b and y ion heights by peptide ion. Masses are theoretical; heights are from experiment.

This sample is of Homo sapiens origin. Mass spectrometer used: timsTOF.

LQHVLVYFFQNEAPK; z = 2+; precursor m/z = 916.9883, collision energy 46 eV
[379.209,65] b3, [478.277,58] b4, [558.288,25] y5
[591.361,35] b5, [686.347,31] y6, [690.430,100] b6
[833.415,33] y7, [853.493,16] b7, [980.484,57] y8
[1143.547,15] y9, [1355.699,31] y11, [1454.768,7] y12

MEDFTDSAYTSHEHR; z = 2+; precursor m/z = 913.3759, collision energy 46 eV
[376.117,100] b3, [441.220,59] y3, [665.311,31] y5
[766.359,92] y6, [1000.460,93] y8, [1060.393,13] b9
[1087.492,67] y9, [1202.518,61] y10, [1303.566,71] y11

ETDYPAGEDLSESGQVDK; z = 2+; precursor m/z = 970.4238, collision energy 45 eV
[346.124,64] b3, [489.267,98] y4, [509.188,67] b4
[546.288,60] y5, [606.241,8] b5, [633.320,56] y6
[677.278,100] b6, [762.363,73] y7, [849.395,69] y8
[863.342,37] b8, [962.479,75] y9, [978.369,20] b9
[1077.506,50] y10, [1263.570,50] y12, [1307.527,8] b12
[1431.660,40] y14